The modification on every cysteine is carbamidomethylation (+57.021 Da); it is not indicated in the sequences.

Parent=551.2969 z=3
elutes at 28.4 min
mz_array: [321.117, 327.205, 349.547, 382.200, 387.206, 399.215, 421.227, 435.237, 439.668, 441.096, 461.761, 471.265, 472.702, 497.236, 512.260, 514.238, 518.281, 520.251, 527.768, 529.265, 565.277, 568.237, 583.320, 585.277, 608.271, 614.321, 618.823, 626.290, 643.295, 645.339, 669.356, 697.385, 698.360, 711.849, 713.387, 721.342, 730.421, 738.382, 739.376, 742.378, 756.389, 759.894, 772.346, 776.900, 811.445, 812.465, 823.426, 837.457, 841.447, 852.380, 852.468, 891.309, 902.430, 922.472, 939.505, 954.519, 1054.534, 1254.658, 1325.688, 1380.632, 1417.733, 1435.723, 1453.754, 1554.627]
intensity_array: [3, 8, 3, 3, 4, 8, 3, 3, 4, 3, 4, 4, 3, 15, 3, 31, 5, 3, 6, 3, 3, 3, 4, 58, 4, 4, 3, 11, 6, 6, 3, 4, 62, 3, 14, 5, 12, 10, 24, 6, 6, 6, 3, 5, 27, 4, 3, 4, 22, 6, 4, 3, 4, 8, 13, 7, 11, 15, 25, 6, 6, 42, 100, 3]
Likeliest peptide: VVQASLDQLLAN[Deamidated]SHR
Estimated confidence: near certain, 99%
Also possible: none
Molecular formula: C70H118N22O24
Theoretical neutral mass: 1650.8689 Da
Precursor mass error: -0.0 ppm
Share of listed intensity explained: 68%
Cleavages seen: 11 of 14
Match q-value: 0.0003
Measured neutral mass: 1650.869 Da
Explained peaks: {"399.215": "y3", "514.238": "y4", "585.277": "y5", "698.360": "y6", "811.445": "y7", "939.505": "y8", "1054.534": "y9", "527.768": "y9^2", "1254.658": "y11", "1325.688": "y12", "1453.754": "y13", "776.900": "y14^2", "327.205": "b3", "713.387": "b7", "841.447": "b8", "954.519": "b9", "922.472": "y8-NH3", "618.823": "y11-H2O^2", "1435.723": "y13-H2O", "823.426": "b8-H2O"}

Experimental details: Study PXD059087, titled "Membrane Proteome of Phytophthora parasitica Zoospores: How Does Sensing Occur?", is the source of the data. The sample comes from Phytophthora nicotianae. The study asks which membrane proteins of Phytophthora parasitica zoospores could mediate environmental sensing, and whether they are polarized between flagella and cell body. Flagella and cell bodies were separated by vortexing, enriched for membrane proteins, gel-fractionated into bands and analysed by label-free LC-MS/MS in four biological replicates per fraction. Experimental condition: material: zoospore flagella membrane fraction; time: zoospore stage; medium: V8 liquid medium, then 2% water agar for 7 days, zoospores released in water; extract: membrane-enriched (Mem-PER), SDS-PAGE gel band in-gel tryptic digest. The proteins were cleaved with trypsin. Data acquired on timsTOF Pro.